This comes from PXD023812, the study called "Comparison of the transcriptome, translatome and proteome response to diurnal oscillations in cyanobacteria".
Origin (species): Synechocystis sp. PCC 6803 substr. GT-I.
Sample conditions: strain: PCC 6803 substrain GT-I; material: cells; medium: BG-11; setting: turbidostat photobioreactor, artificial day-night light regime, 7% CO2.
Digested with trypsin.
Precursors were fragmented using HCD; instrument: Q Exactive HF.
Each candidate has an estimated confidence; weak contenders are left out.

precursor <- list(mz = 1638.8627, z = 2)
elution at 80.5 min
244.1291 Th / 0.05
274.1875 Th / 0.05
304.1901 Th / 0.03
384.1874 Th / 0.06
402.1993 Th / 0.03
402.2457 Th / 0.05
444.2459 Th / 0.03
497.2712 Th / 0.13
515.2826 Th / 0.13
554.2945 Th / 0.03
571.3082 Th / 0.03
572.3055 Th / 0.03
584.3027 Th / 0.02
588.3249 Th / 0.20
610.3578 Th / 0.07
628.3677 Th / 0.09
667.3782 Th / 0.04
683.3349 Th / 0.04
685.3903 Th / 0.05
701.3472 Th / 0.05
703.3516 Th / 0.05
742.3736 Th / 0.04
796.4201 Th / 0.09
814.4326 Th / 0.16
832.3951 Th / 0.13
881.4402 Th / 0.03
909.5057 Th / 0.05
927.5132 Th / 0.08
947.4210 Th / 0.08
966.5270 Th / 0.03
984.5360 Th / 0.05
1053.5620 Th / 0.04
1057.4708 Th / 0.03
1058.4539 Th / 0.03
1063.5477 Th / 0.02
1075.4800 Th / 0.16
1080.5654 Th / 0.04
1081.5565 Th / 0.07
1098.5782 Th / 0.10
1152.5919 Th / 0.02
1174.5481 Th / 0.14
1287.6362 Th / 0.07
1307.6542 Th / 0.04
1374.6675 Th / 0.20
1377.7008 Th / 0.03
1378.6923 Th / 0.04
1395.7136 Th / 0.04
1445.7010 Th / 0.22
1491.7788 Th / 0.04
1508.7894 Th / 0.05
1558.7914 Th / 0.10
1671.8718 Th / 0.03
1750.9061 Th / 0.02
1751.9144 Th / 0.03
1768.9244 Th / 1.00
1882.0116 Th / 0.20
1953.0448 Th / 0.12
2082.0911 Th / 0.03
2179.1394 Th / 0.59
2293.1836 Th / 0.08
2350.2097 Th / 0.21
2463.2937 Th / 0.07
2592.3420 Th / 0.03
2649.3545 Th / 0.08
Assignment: TAAISALGELGNPEALPLLASLVQDEDWQVR (confidence 0.99)
Chemical formula: C145H234N38O48
Mass error: +2.2 ppm
Cleavages seen: 26 of 30
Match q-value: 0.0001
Protein: Sll1663 protein (sll1663, P72807)
Location: 150-180
Organism: Synechocystis sp.
Measured neutral mass: 3275.711 Da
Order not shown by the fragments: T1-A3, I4-S5, V30-R31
Peak assignments: 1768.9244 (y15); 2179.1394 (y19); 1445.7010 (y12); 2350.2097 (y21); 1882.0116 (y16); 588.3249 (y4); 1374.6675 (y11); 1075.4800 (y8); 814.4326 (b9); 1174.5481 (y9); 832.3951 (y6); 515.2826 (b6); 497.2712 (b6-H2O); 1953.0448 (y17); 1558.7914 (y13); 1098.5782 (b12); 796.4201 (b9-H2O); 628.3677 (b7); 2293.1836 (y20); 947.4210 (y7); 927.5132 (b10); 2649.3545 (y24); 2463.2937 (y22); 610.3578 (b7-H2O); 1287.6362 (y10); 1081.5565 (b12-NH3); 402.2457 (y3); 1508.7894 (b16); 685.3903 (b8); 984.5360 (b11); 909.5057 (b10-H2O); 244.1291 (b3); 703.3516 (y5); 274.1875 (y2); 1080.5654 (b12-H2O); 1491.7788 (b16-NH3); 667.3782 (b8-H2O); 1378.6923 (b15-NH3); 1307.6542 (b14-NH3); 1395.7136 (b15); 1058.4539 (y8-NH3); 1751.9144 (y15-H2O isotope); 1671.8718 (y14); 966.5270 (b11-H2O); 2082.0911 (y18); 1057.4708 (y8-H2O); 1377.7008 (b15-H2O); 2592.3420 (y23); 444.2459 (b5); 1750.9061 (y15-H2O)